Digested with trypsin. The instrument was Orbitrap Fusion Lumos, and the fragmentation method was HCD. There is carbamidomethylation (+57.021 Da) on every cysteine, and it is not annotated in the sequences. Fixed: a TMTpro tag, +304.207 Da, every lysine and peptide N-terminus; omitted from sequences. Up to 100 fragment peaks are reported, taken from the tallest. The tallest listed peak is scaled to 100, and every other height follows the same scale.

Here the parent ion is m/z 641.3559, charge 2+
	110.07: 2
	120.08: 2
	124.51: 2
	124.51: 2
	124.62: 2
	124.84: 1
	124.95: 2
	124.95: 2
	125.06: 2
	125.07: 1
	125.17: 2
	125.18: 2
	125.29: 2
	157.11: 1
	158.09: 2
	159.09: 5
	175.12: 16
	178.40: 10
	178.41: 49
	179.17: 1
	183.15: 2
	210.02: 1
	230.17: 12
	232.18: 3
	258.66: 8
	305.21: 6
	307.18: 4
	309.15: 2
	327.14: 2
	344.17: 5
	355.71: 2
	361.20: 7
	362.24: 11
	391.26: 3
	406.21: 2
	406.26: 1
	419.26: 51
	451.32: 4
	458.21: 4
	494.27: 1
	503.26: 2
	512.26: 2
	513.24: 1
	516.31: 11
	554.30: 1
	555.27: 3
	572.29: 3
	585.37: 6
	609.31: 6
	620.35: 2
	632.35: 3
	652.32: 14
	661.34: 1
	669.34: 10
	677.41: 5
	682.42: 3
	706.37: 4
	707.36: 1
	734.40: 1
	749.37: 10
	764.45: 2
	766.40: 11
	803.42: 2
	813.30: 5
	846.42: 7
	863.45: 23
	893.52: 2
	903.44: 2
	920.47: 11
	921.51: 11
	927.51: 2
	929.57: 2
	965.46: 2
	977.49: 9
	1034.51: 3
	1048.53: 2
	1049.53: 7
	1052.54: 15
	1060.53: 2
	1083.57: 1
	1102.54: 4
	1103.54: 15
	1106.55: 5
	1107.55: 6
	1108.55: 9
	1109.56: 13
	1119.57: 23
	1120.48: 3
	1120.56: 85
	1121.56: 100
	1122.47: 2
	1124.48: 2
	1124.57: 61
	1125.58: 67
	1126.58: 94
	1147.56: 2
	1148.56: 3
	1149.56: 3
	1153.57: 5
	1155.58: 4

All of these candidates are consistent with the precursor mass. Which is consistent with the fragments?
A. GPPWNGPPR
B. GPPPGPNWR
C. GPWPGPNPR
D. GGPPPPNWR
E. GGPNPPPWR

GGPPPPNWR, candidate D. Matched fragment ions of the b and y series: 3 for A, 6 for B, 3 for C, 11 for D and 9 for E.

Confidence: 0.99
Explained peaks: y1 175.12; y2 361.20; y4 572.29; y5 669.34; y6 766.40; y7 863.45; y8 920.47; b1 362.24; b2 419.26; b3 516.31; b7 921.51; y1-H2O 157.11; y1-NH3 158.09; y2-NH3 344.17; y3-NH3 458.21; y4-NH3 555.27; y5-NH3 652.32; y6-NH3 749.37; y7-NH3 846.42; y8-NH3 903.44; a2 391.26; a7 893.52; precursor-H2O 2+ 632.35; internal PPN 309.15; internal PPPN 406.21; internal PPPPN 503.26; W immonium 159.09; cleaved tag 305.21